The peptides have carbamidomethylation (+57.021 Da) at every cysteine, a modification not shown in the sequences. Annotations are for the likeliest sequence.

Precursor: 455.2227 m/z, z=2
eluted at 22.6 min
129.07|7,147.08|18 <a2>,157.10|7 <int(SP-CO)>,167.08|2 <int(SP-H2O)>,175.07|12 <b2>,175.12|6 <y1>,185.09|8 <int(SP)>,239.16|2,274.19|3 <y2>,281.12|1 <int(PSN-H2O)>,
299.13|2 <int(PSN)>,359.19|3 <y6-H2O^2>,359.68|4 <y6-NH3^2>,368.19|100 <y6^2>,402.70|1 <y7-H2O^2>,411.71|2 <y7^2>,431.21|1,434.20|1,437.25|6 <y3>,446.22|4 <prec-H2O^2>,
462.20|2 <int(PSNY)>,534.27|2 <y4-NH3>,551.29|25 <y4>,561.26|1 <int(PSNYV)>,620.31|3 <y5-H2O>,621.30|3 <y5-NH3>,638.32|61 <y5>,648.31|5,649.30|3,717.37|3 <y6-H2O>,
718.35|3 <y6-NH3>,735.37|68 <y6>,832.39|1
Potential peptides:
1. SSPSNYVR [99%]
Formula: C38H60N12O14
Calculated monoisotopic mass: 908.4352 Da
Share of listed intensity explained: 94%
Bonds covered: 7 of 7
Neutral mass: 908.431 Da
Order taken from the database: none

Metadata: This one is from Homo sapiens. Digestion enzyme: trypsin. These are HCD spectra.